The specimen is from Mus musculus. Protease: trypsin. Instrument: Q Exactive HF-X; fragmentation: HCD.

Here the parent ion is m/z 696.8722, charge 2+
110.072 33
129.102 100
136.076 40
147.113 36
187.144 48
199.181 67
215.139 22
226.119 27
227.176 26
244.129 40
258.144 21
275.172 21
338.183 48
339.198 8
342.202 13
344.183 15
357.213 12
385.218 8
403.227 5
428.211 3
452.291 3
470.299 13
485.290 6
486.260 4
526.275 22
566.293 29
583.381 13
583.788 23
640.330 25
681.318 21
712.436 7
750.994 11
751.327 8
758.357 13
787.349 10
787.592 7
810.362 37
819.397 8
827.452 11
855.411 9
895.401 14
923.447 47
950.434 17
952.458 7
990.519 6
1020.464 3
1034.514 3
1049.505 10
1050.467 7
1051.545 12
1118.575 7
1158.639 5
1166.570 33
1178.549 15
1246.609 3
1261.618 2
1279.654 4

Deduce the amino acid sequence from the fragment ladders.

The neutral mass of the precursor (m/z 696.8722, 2+) is 1391.730 Da.

y ions in order from the C-terminus, measured from water plus a proton (19.018):
y1 147.113: +128.095 = K
y2 275.172: +128.059 = Q
y3 403.227: +128.055 = Q
y4 566.293: +163.066 = Y
y5 681.318: +115.025 = D
y6 810.362: +129.044 = E
y7 923.447: +113.085 = L/I
y8 1051.545: +128.098 = K
y9 1166.570: +115.025 = D
y10 1279.654: +113.084 = L/I
Last y ion to MH+: 113.08 = L/I

The b series is read from the N-terminus and starts from a proton (1.007):
b2 227.176: +226.169 = perhaps L/I + L/I
b3 342.202: +115.026 = D
b4 470.299: +128.097 = K
b5 583.381: +113.082 = L/I
b7 827.452: +244.071 = a gap that could be D + E, or M(+15.99) + P
b8 990.519: +163.067 = Y
b9 1118.575: +128.056 = Q
Last b ion to MH+ minus water: 256.15 = a gap that could be K + Q

Matched peptide: ILDKLEDYQQK. Calculated mass: 1391.730 Da. The ladders do not distinguish L from I.

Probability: 0.99
Assigned peaks:
mz,ion
147.113,y1
275.172,y2
403.227,y3
566.293,y4
681.318,y5
810.362,y6
923.447,y7
1051.545,y8
526.275,y8++
1166.570,y9
583.788,y9++
1279.654,y10
640.330,y10++
227.176,b2
342.202,b3
470.299,b4
583.381,b5
827.452,b7
990.519,b8
1118.575,b9
129.102,y1-H2O
258.144,y2-NH3
385.218,y3-H2O
1034.514,y8-NH3
452.291,b4-H2O
199.181,a2
244.129,int(DK)
357.213,int(LDK)
136.076,imm. Y